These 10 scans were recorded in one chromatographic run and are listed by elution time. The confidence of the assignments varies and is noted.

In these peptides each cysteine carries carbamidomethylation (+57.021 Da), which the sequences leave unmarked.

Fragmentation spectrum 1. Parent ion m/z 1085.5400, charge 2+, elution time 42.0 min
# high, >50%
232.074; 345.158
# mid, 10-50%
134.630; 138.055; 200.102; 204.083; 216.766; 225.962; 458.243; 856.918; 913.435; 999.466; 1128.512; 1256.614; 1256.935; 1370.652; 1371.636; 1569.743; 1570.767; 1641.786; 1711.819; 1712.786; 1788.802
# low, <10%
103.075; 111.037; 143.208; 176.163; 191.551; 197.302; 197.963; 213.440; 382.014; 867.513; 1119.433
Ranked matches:
1. CALLAAQANKESSSESFISR selected as M+1 (confidence 85%)
Fragment ions: 345.158 [b3] | 232.074 [b2] | 204.083 [a2] | 1711.819 [y16] | 458.243 [b4] | 1370.652 [y12] | 999.466 [y9] | 1128.512 [y10] | 1256.614 [y11] | 200.102 [int AQ] | 1569.743 [y14]

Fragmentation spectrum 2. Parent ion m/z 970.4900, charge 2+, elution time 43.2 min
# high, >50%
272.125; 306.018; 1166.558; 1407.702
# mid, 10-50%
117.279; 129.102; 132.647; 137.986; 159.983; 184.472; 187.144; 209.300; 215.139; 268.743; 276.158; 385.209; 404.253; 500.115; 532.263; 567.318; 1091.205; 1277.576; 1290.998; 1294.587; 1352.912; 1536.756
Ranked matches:
1. TSTLELQNQLDEYKEK selected as M+1 (confidence 90%)
Fragment ions: 1166.558 [y9] | 272.125 [b3-H2O] | 1407.702 [y11] | 129.102 [y1-H2O] | 276.158 [y2] | 1536.756 [y12] | 1277.576 [y10-NH3] | 567.318 [y4] | 404.253 [y3] | 215.139 [int TL] | 385.209 [b4-H2O] | 532.263 [b5] | 187.144 [int TL-CO]

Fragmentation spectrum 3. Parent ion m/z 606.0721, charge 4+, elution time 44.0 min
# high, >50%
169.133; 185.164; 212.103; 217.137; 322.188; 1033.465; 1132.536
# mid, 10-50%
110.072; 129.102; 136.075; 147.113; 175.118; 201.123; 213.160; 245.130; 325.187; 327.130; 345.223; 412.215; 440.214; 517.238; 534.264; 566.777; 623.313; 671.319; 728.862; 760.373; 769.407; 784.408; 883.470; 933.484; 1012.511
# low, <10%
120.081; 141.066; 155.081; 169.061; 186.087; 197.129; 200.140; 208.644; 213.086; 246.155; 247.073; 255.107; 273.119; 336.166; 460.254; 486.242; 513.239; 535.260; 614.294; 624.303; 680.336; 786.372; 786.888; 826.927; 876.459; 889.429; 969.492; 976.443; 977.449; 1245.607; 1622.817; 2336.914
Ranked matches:
1. IVANSANVN(+0.98)GRENVVVIHPDFR (confidence 65%)
2. IVANSANVNGREN(+0.98)VVVIHPDFR (confidence 25%)
Too few site-determining ions to place the modification firmly.
Fragment ions, taking the likeliest candidate: 185.164 [a2] | 322.188 [y2] | 110.072 [immonium H] | 213.160 [b2] | 534.264 [y4] | 671.319 [y5] | 769.407 [b8] | 933.484 [y16++] | 883.470 [y7] | 784.408 [y6] | 1012.511 [y18++] | 517.238 [y4-NH3] | 175.118 [y1] | 826.927 [y14++] | 120.081 [immonium F] | 273.119 [int ANS] | 876.459 [y15++] | 255.107 [int ANS-H2O] | 336.166 [y5++]

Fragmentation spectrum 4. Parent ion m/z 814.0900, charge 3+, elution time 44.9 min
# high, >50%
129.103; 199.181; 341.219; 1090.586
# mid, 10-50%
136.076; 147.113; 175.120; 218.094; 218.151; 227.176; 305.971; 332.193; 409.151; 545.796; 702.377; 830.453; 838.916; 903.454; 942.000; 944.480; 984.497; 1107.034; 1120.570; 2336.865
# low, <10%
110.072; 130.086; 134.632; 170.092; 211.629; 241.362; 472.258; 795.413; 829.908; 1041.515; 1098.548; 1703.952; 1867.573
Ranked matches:
1. IINMYKEIDQTPYKQEINAK selected as M+1 (confidence 99%)
Fragment ions: 199.181 [a2] | 129.103 [y1-H2O] | 341.219 [b3] | 1090.586 [y9] | 984.497 [y16++] | 227.176 [b2] | 545.796 [y9++] | 147.113 [y1] | 838.916 [y14++] | 409.151 [int NMY] | 332.193 [y3] | 702.377 [y6] | 1120.570 [b9] | 1107.034 [y18++] | 136.076 [immonium Y] | 218.151 [y2] | 829.908 [y14-H2O++] | 1041.515 [y17-NH3++] | 130.086 [y1-NH3] | 1098.548 [y18-NH3++] | 472.258 [b4]

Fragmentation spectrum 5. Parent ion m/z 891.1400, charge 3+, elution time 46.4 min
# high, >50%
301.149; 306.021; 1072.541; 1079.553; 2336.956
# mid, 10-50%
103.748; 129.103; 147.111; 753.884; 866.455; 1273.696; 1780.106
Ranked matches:
1. SVNLVLQNAPQPHSLPAQTSHYLR selected as M+1 (confidence 60%)
Fragment ions: 301.149 [b3] | 1072.541 [y9] | 1079.553 [y19++] | 753.884 [y13++] | 866.455 [y15++]

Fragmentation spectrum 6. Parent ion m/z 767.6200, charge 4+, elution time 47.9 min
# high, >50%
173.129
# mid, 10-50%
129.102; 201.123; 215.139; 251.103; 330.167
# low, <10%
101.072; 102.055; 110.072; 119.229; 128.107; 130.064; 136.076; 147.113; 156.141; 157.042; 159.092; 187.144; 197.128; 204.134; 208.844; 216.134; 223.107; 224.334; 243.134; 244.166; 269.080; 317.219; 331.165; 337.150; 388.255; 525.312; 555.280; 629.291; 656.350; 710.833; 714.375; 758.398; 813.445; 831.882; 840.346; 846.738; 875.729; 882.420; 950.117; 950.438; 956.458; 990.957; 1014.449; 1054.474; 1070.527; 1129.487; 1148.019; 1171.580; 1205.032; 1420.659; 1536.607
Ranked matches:
1. SLEISKDWQSETIEYKDDQDMHALGK selected as M+1 (confidence 98%)
Fragment ions: 173.129 [a2] | 129.102 [y1-H2O] | 201.123 [b2] | 330.167 [b3] | 215.139 [int TI] | 1129.487 [y10] | 204.134 [y2] | 216.134 [int SK] | 136.076 [immonium Y] | 110.072 [immonium H] | 882.420 [y15++] | 187.144 [int TI-CO] | 629.291 [y11++] | 317.219 [y3] | 710.833 [y12++] | 831.882 [y14++] | 243.134 [int LE] | 1205.032 [y20++] | 388.255 [y4] | 101.072 [immonium Q] | 1070.527 [b9-NH3] | 1420.659 [y12] | 1054.474 [y18++] | 656.350 [y6] | 147.113 [y1] | 102.055 [immonium E] | 1014.449 [y9] | 159.092 [immonium W] | 525.312 [y5] | 197.128 [int TI-H2O]

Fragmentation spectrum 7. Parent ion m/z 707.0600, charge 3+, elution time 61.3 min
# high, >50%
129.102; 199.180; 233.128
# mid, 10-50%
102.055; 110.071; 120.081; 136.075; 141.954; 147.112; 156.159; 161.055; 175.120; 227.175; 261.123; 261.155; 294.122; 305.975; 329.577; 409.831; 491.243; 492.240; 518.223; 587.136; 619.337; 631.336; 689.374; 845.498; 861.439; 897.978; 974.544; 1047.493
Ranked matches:
1. LLPYEQSSLLELIKTENK selected as M+1 (confidence 90%)
Fragment ions: 199.180 [a2] | 233.128 [int PY-CO] | 129.102 [y1-H2O] | 136.075 [immonium Y] | 619.337 [y5] | 261.123 [int PY] | 491.243 [y4] | 227.175 [b2] | 845.498 [y7] | 261.155 [y2] | 631.336 [y16+++] | 974.544 [y8] | 897.978 [y15++] | 102.055 [immonium E] | 147.112 [y1] | 518.223 [int PYEQ]

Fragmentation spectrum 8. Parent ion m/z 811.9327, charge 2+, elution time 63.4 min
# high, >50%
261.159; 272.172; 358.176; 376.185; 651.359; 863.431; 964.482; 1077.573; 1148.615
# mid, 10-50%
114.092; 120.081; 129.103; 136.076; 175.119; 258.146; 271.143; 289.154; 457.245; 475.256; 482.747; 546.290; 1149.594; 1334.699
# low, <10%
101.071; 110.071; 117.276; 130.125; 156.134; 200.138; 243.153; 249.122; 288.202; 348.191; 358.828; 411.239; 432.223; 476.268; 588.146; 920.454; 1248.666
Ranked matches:
1. (+42.01)-VFSVAITPDHLEPR (confidence 90%)
Fragment ions: 358.176 [b3-H2O] | 272.172 [y2] | 651.359 [y5] | 1148.615 [y10] | 261.159 [a2] | 1077.573 [y9] | 863.431 [y7] | 376.185 [b3] | 964.482 [y8] | 457.245 [b4-H2O] | 289.154 [b2] | 546.290 [b5] | 114.092 [a1] | 1334.699 [y12] | 120.081 [immonium F] | 475.256 [b4] | 271.143 [b2-H2O] | 482.747 [y8++] | 175.119 [y1] | 258.146 [int SVA] | 432.223 [y7++] | 348.191 [a3] | 110.071 [immonium H]

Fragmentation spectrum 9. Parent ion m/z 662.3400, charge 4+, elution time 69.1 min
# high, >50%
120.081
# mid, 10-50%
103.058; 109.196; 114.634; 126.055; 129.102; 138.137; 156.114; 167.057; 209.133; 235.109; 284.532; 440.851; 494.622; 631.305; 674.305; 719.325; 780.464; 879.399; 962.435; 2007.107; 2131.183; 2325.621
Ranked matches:
1. VKIQFGTLSDFFDALDKADETQR selected as M+2 (confidence 60%)
Fragment ions: 120.081 [immonium F] | 631.305 [y11++] | 962.435 [y8] | 719.325 [y6] | 879.399 [y15++]

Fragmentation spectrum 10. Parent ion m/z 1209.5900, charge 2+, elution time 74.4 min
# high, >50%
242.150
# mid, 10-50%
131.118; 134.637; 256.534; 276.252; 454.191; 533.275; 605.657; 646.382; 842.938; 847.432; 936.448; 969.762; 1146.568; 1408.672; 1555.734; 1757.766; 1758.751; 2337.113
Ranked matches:
1. IQFGTLSDFFDALDKADETQR selected as M+1 (confidence 90%)
Fragment ions: 242.150 [b2] | 1408.672 [y12] | 1757.766 [y15] | 847.432 [y7] | 533.275 [y4] | 1146.568 [y10] | 1555.734 [y13]

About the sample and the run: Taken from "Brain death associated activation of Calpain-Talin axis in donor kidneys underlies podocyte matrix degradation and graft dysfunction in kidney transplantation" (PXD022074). Species: Homo sapiens. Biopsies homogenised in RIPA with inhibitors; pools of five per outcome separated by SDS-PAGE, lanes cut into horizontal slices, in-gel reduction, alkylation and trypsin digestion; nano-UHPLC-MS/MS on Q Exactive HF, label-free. Sample conditions: run type: fraction series; material: kidney cortex biopsy, pooled; fraction: gel slice 06. Digestion was done with trypsin. MS/MS acquired on Q Exactive HF.